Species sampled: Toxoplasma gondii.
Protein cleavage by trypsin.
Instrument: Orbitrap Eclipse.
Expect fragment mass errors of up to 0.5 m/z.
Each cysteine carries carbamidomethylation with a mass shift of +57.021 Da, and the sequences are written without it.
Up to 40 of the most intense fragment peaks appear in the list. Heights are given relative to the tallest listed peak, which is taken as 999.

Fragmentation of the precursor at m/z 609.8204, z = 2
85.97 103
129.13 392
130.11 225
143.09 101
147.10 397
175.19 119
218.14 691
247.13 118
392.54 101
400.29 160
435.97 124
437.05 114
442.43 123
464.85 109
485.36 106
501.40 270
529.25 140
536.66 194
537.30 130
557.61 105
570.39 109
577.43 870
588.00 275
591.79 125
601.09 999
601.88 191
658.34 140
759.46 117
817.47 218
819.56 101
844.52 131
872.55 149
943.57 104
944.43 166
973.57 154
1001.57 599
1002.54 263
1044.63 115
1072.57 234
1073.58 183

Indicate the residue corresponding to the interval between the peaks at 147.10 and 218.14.
Gap: 71.04 | Match: alanine (A) | Residue mass: 71.04

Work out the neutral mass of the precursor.
Neutral mass: 1217.626 Da; formula: (m/z − 1.00728) × 2.

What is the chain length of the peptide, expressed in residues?
10 residues in total.

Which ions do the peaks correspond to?
a1 129.13
y1 147.10
y2 218.14
b3 400.29
a4 or b8^2 501.40
b4 529.25
parent-H2O^2 601.09
b5 658.34
b6 759.46
y7 819.56
a7 844.52
b7 872.55
a8 973.57
b8 1001.57
b8 M+1 1002.54
y9-H2O or a9 1044.63
b9 1072.57
b9 M+1 1073.58

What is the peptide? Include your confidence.
RKDEETLEAK, secure